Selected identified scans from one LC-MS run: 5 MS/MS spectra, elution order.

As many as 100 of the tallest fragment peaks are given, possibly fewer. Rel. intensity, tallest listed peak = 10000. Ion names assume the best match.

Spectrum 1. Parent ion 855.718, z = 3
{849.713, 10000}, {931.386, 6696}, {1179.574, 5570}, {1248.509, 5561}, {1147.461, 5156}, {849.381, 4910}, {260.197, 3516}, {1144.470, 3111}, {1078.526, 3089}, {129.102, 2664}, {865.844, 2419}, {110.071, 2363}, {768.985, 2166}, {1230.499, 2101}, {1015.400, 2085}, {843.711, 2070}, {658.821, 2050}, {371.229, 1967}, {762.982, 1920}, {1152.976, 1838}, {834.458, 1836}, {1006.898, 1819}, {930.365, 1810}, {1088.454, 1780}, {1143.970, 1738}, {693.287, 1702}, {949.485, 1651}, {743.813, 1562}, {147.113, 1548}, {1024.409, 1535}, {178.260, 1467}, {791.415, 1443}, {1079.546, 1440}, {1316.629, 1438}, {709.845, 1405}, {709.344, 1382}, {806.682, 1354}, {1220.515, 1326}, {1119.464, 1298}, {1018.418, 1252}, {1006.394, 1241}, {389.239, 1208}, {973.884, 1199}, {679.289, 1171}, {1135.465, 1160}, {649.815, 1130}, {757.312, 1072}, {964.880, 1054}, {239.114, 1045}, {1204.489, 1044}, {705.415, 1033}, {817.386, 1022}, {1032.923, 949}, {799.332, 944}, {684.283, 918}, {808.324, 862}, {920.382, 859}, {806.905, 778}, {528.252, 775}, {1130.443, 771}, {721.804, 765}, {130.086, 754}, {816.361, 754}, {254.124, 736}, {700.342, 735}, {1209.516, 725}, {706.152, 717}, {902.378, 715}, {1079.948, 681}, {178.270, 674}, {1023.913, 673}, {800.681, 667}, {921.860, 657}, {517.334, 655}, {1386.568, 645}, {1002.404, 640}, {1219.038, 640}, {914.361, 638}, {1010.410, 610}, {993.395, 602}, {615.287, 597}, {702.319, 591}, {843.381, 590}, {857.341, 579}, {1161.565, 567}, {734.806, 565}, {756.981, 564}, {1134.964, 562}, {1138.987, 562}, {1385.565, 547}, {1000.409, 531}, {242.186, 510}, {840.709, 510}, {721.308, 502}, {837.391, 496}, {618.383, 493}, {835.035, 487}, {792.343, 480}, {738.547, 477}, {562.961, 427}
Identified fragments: y1 +K = 147.11, y2 +L = 260.20, y3 +E = 389.24, y4 +K = 517.33, y5 +T = 618.38, y6 +S = 705.42, y7 +E = 834.46, y8 +D = 949.49, y9 +E = 1078.53, y10 +T = 1179.57, y11 +H = 1316.63, y11^2 = 658.82, y12^2 +T = 709.34, y14^2 +SE = 817.39, b4 = 528.25, b5 +S = 615.29, b6 +S = 702.32, b7 +N = 816.36, b8 +D = 931.39, b9 +S = 1018.42, b10 +E = 1147.46, b11 +T = 1248.51, b12 +H = 1385.57, b12^2 = 693.29, b13^2 +T = 743.81, b15^2 +ED = 865.84, b16^2 +E = 930.37, b17^2 +S = 973.88, b18^2 +T = 1024.41, b19^2 +K = 1088.45, b20^2 +E = 1152.98, b21^2 +L = 1209.52, y1-H2O = 129.10, y1-NH3 = 130.09, y2-H2O = 242.19, y3-H2O = 371.23, y10-H2O = 1161.57, y11-H2O^2 = 649.82, y12-H2O^2 = 700.34, y20-NH3^2 = 1138.99, b2-NH3 = 254.12, b7-NH3 = 799.33, b8-NH3 = 914.36, b9-H2O = 1000.41, b10-NH3 = 1130.44, b11-H2O = 1230.50, b12-H2O^2 = 684.28, b13-H2O^2 = 734.81, b15-NH3^2 = 857.34, b16-NH3^2 = 921.86, b17-H2O^2 = 964.88, b18-H2O^2 = 1015.40, b19-NH3^2 = 1079.95, b20-H2O^2 = 1143.97, b20-NH3^2 = 1144.47, a10 = 1119.46, a11 = 1220.52, precursor-H2O^3 = 849.38, precursor-NH3^3 = 849.71, internal-TH = 239.11, immonium H = 110.07, y12^2 iso1 = 709.85, b12 iso1 = 1386.57
Match: NREQSSNDSETHTEDESTKELK isolated at M+1
Confidence: almost certain, 99%
Other possibilities: none
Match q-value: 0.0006; Protein: Condensin complex subunit 2 (BRN1, P38170)

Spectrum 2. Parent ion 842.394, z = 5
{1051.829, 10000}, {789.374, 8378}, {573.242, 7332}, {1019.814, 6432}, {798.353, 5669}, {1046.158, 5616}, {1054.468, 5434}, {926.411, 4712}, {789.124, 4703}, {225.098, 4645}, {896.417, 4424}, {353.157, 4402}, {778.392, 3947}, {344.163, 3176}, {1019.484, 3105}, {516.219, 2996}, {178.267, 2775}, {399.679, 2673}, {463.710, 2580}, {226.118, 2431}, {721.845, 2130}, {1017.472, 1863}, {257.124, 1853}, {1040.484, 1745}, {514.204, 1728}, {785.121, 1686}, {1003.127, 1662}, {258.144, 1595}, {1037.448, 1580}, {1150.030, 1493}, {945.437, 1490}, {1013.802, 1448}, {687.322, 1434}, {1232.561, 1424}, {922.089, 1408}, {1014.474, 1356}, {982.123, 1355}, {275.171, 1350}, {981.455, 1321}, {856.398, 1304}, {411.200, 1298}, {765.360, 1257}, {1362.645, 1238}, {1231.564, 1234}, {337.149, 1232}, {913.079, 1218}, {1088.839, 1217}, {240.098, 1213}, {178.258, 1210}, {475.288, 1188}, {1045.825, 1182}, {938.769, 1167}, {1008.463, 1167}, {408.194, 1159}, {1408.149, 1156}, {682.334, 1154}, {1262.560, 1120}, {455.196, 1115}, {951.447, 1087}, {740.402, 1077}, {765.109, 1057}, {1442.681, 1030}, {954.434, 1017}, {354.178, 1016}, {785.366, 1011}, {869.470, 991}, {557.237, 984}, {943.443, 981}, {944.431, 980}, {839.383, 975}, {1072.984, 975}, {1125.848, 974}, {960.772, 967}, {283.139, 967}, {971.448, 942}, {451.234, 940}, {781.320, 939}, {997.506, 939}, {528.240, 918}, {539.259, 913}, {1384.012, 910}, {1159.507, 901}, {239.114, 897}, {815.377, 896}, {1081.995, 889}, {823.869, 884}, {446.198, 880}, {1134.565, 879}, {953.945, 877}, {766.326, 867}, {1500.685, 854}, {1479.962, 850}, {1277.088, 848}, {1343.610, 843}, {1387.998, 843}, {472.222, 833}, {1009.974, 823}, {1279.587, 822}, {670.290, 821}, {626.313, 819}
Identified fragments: y2 +QK = 275.17, y4 +TV = 475.29, y6 +HQ = 740.40, y8 +EQ = 997.51, y9 +H = 1134.57, y12 +GHN = 1442.68, y12^2 = 721.85, y15^2 +PHD = 896.42, y17^2 +NQ = 1017.47, y19^2 +HQ = 1150.03, y20^2 +Y = 1231.56, y23^3 +QLQ = 944.43, y25^3 +PQ = 1019.48, y26^3 +P = 1051.83, b2 +SH = 225.10, b3 +Q = 353.16, b4 +Y = 516.22, b5 +G = 573.24, b6 +P = 670.29, b7 +Q = 798.35, b7^2 = 399.68, b8 +Q = 926.41, b8^2 = 463.71, b9 +Q = 1054.47, y2-NH3 = 258.14, y14-NH3^2 = 839.38, y16-H2O^2 = 951.45, y17-H2O^2 = 1008.46, y18-NH3^2 = 1072.98, y22-NH3^2 = 1343.61, b7-NH3 = 781.32, b8-NH3^2 = 455.20, b9-NH3 = 1037.45, b17-H2O^2 = 1014.47, internal-PQ = 226.12, internal-QQ = 257.12, internal-GPQ = 283.14, internal-PQQ = 354.18, internal-GPQQ = 411.20, y25^3 iso1 = 1019.81
Match: SHQYGPQQQPPQQLQYHQNQPHDGHNHEQHQTVQK isolated at M+1
Confidence: almost certain, 98%
Other possibilities: none
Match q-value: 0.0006; Protein: Iron-regulated transcriptional activator AFT1 (AFT1, P22149)

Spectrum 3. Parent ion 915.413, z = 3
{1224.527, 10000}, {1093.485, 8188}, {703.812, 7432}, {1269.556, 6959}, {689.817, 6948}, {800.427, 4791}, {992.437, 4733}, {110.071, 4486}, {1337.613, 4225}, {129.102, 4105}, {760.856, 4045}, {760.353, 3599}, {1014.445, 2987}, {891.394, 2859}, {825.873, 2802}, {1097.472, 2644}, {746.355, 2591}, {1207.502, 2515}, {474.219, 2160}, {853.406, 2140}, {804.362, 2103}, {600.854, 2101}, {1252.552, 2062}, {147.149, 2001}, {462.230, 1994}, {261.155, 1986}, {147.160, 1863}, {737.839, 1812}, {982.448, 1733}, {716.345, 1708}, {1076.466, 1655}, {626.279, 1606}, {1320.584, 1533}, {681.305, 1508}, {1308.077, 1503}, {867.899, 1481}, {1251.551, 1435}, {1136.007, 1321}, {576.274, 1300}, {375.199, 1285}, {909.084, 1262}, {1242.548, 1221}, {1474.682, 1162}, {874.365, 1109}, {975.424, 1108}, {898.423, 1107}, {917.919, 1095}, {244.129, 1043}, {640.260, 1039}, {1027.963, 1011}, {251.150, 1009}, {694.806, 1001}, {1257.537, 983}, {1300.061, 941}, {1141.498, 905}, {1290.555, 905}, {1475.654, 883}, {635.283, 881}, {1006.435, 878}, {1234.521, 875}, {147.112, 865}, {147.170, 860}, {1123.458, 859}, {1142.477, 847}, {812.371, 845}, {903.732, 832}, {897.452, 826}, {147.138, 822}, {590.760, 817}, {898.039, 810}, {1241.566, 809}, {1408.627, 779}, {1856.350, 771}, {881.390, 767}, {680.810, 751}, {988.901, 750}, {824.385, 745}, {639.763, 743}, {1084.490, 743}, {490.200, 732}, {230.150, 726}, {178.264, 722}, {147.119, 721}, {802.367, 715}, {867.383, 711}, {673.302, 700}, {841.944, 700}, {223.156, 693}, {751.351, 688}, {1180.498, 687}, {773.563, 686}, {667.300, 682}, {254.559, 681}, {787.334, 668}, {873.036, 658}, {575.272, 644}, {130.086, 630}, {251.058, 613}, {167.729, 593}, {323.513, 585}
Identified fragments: y1 +K = 147.11, y2 +N = 261.16, y3 +N = 375.20, y4 +S = 462.23, y5 +N = 576.27, y7 +NN = 804.36, y8 +S = 891.39, y9 +T = 992.44, y10 +T = 1093.49, y11 +M = 1224.53, y12 +L = 1337.61, y13 +H = 1474.68, y13^2 = 737.84, y16^2 +DTA = 881.39, y18^2 +HE = 1014.45, y22^2 = 1257.54, y23^2 +T = 1308.08, b2 +KT = 230.15, b4 +ED = 474.22, b6 +EI = 716.35, b7 +H = 853.41, b8 +E = 982.45, b9 +D = 1097.47, b11 +TA = 1269.56, b11^2 = 635.28, b12^2 +H = 703.81, b13^2 +L = 760.35, b14^2 +M = 825.87, b19^2 = 1084.49, b20^2 +N = 1141.50, y1-H2O = 129.10, y1-NH3 = 130.09, y2-NH3 = 244.13, y7-NH3 = 787.33, y8-NH3 = 874.37, y10-NH3 = 1076.47, y11-NH3 = 1207.50, y12-NH3 = 1320.58, b10-H2O = 1180.50, b10-H2O^2 = 590.76, b11-H2O = 1251.55, b11-H2O^2 = 626.28, b12-H2O^2 = 694.81, b13-H2O^2 = 751.35, b15-H2O^2 = 867.38, b16-H2O^2 = 917.92, b23-NH3^2 = 1290.56, a11 = 1241.57, precursor-H2O^3 = 909.08, internal-IH-CO = 223.16, internal-IH = 251.15, immonium H = 110.07, b13^2 iso1 = 760.86, b11-H2O iso1 = 1252.55
Match: KTEDEIHEDTAHLMTTSNNNSNNK isolated at M+1
Confidence: almost certain, 99%
Other possibilities: none
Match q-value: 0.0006; Protein: Shugoshin (SGO1, Q08490)

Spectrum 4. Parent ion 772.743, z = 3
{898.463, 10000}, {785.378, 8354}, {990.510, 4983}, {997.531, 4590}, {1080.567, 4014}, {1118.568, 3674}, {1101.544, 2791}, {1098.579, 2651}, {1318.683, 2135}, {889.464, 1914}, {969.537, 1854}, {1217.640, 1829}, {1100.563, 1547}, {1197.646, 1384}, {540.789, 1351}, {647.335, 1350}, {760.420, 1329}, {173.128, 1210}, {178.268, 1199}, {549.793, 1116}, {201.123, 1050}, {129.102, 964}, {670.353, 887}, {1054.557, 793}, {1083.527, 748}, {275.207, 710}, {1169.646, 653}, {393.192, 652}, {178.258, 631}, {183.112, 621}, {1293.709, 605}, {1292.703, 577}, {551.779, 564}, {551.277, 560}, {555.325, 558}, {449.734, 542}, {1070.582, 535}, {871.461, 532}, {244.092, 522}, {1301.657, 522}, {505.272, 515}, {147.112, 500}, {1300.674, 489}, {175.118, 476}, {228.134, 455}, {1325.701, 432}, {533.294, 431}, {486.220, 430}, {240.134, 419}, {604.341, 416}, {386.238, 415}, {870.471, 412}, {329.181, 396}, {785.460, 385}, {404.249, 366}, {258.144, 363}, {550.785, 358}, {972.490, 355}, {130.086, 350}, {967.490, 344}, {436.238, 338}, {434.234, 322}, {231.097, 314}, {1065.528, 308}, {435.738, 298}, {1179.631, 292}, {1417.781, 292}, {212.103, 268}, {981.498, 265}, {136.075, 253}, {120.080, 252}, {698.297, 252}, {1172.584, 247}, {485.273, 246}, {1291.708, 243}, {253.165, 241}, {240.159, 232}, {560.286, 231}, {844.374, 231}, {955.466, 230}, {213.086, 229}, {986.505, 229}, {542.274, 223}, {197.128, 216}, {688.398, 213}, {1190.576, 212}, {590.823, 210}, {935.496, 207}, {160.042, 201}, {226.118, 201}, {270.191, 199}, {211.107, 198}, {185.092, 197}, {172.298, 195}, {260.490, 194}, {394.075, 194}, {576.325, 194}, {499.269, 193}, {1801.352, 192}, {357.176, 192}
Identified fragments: y1 +K = 147.11, y2 +K = 275.21, y3 +E = 404.25, y4 +E = 533.29, y5 +N = 647.34, y6 +L = 760.42, y7 +E = 889.46, y8 +T = 990.51, y9 +Q = 1118.57, y10 +V = 1217.64, y11 +T = 1318.68, b2 +IR = 270.19, b5 +GVE = 555.33, b6 +D = 670.35, b7 +D = 785.38, b7^2 = 393.19, b8 +L = 898.46, b8^2 = 449.73, b9 +V = 997.53, b9^2 = 499.27, b10 +T = 1098.58, b10^2 = 549.79, b11 +V = 1197.65, b12 +Q = 1325.70, y1-H2O = 129.10, y1-NH3 = 130.09, y3-H2O = 386.24, y4-H2O^2 = 258.14, y8-H2O = 972.49, y9-H2O = 1100.56, y9-NH3 = 1101.54, y9-H2O^2 = 550.79, y9-NH3^2 = 551.28, y11-H2O = 1300.67, y11-NH3 = 1301.66, b2-NH3 = 253.17, b10-H2O = 1080.57, b10-H2O^2 = 540.79, b11-H2O = 1179.63, a8 = 870.47, a9 = 969.54, a10 = 1070.58, a11 = 1169.65, internal-VT-CO = 173.13, internal-VT-H2O = 183.11, internal-VT = 201.12, internal-TE-H2O = 213.09, internal-VQ = 228.13, internal-TE = 231.10, internal-NE = 244.09, internal-TVQ = 329.18, internal-ELN = 357.18, internal-ELNE = 486.22, y9-NH3^2 iso1 = 551.78
Match: IRGVEDDLVTVQTELNEEKK isolated at M+1
Confidence: almost certain, 99%
Other possibilities: none
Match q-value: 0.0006; Protein: Structural maintenance of chromosomes protein 2 (SMC2, P38989)

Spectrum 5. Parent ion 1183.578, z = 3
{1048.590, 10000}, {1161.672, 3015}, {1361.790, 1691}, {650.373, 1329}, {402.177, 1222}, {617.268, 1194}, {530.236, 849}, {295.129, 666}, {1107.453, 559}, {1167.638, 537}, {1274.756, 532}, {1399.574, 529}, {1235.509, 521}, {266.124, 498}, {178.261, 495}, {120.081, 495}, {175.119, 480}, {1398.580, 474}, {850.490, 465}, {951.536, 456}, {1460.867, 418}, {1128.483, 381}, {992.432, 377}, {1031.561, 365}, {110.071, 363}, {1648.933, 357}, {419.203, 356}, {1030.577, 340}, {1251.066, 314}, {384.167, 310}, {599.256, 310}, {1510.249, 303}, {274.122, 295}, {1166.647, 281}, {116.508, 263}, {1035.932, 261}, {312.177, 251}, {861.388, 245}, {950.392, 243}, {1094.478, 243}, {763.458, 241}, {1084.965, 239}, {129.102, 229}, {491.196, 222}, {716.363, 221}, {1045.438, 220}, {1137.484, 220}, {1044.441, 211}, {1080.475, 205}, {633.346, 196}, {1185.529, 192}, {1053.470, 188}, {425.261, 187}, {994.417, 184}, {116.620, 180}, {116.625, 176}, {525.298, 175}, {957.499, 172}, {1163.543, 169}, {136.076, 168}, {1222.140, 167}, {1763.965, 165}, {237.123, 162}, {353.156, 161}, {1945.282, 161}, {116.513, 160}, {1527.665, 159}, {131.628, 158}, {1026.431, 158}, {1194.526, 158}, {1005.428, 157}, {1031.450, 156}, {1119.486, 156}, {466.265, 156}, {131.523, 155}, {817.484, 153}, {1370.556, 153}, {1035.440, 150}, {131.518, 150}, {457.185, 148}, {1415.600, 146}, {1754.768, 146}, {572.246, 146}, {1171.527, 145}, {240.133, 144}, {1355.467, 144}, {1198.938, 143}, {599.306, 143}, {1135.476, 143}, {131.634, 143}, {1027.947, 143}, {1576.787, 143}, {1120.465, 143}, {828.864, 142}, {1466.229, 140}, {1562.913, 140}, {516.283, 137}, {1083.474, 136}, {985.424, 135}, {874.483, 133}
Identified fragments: y1 +R = 175.12, y2 +H = 312.18, y3 +I = 425.26, y5 +PQ = 650.37, y6 +L = 763.46, y7 +S = 850.49, y8 +T = 951.54, y9 +P = 1048.59, y10 +L = 1161.67, y11 +I = 1274.76, y12 +S = 1361.79, y13 +V = 1460.87, y15 +ST = 1648.93, y16 +D = 1763.97, y25^2 = 1466.23, b3 +TYH = 402.18, b4 +Q = 530.24, b5 +S = 617.27, b7 +PF = 861.39, b8 +M = 992.43, b9 +D = 1107.45, b10 +Q = 1235.51, b11 +Y = 1398.58, b15^2 = 950.39, b17^2 +ST = 1044.44, b19^2 +VS = 1137.48, y5-NH3 = 633.35, y9-H2O = 1030.58, y9-NH3 = 1031.56, y9-NH3^2 = 516.28, b3-H2O = 384.17, b5-H2O = 599.26, b18-H2O^2 = 1084.97, b19-H2O^2 = 1128.48, a2 = 237.12, internal-HQ = 266.12, internal-HQS = 353.16, internal-PFMD = 491.20, immonium H = 110.07, immonium F = 120.08, immonium Y = 136.08, b11 iso1 = 1399.57
Match: TYHQSPFMDQYKEEDSTVSILPTSLPQIHR isolated at M+1
Confidence: almost certain, 99%
Other possibilities: none
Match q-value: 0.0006; Protein: Carbon catabolite-derepressing protein kinase (SNF1, P06782)

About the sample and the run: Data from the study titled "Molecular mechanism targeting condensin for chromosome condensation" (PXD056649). Sample organism: Saccharomyces cerevisiae. Sample details: material: recombinant full-length Sgo1 with condensin holo-complex; treatment: BS3 crosslinking; extract: gel band, GluC then trypsin digest. Protease used: trypsin. The mass spectrometer used for acquisition was Orbitrap Fusion Lumos.